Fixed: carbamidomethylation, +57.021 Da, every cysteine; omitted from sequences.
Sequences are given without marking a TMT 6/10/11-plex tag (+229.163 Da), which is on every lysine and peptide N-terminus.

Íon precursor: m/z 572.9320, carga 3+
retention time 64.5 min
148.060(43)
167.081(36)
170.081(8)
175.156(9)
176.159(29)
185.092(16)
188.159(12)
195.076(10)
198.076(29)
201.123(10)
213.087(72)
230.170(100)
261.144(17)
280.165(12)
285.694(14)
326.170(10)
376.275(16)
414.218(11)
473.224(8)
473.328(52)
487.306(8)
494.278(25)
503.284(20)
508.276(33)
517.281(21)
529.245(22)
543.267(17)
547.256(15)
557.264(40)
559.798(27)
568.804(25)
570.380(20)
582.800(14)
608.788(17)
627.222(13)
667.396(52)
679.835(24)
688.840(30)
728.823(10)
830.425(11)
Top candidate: S(ph)DDEKMPDLE (99%)
Mods: phosphorylation on S1 | Chemical formula: C63[13C]8H116N13[15N]2O29PS | Error: +0.6 ppm | Share of listed intensity explained: 35% | Source protein: Prostaglandin E synthase 3 (PTGES3, Q15185) | Measured neutral mass: 1715.774 Da | Order not shown by the fragments: S1-D3, E4-K5, P7-D8
Fragment matches:
148.060 → y1+ +E
261.144 → y2+ +L
473.224 → y4+ +PD
627.222 → b3+ +S(ph)DD
557.264 → b5++ +EK
728.823 → b8++ +MPD
414.218 → b2-H3PO4+
529.245 → b3-H3PO4+
508.276 → b5-H3PO4++
679.835 → b8-H3PO4++
326.170 → internal PDL
230.170 → intact tag

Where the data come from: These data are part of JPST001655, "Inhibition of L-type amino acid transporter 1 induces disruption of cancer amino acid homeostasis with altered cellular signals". Organism(s): Homo sapiens. The enzyme used for digestion was trypsin. Instrument = Q Exactive.